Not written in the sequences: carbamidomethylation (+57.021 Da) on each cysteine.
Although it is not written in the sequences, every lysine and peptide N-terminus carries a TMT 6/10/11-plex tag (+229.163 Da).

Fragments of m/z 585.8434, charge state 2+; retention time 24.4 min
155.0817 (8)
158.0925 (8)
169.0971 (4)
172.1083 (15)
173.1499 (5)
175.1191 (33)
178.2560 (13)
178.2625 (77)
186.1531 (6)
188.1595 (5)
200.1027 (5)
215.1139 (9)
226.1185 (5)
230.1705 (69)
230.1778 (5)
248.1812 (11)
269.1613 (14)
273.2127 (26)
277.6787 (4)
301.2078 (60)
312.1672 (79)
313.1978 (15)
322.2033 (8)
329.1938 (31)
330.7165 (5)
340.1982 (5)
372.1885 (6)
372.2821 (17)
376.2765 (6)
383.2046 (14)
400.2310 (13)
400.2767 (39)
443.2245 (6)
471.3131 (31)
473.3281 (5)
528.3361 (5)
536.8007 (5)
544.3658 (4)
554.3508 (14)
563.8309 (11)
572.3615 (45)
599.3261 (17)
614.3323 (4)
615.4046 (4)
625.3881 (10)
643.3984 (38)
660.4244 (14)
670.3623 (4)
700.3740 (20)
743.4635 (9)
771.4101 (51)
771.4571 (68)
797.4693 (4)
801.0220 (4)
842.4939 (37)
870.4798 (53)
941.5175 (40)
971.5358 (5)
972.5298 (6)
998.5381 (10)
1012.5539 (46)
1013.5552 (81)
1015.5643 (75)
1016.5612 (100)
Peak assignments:
312.1672	y3-NH3
230.1705	whole tag
771.4571	b6
301.2078	b1
870.4798	y9
771.4101	y8
572.3615	b4
400.2767	b2
643.3984	b5
842.4939	b7
175.1191	y1
329.1938	y3
471.3131	b3
273.2127	a1
700.3740	y7
599.3261	y6
372.2821	a2
172.1083	internal AQ-CO
554.3508	b4-H2O
383.2046	y4-NH3
400.2310	y4
625.3881	b5-H2O
743.4635	a6
215.1139	y2-NH3
155.0817	internal PG
158.0925	y1-NH3
372.1885	internal ATAQ
226.1185	internal APG
200.1027	internal AQ
615.4046	a5
544.3658	a4
169.0971	internal AP
Assignment: AVATAQAPGR [high]
Measured neutral mass: 1169.672 Da
Residues the ladder does not order: P8-G9

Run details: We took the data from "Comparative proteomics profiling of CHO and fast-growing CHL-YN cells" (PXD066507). The origin of the sample is Cricetulus griseus. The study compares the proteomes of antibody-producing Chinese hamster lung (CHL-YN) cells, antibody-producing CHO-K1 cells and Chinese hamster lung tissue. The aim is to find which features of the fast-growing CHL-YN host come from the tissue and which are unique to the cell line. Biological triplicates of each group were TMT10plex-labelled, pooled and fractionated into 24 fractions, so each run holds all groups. Digestion protease: trypsin. These are HCD spectra acquired on Orbitrap Fusion Lumos.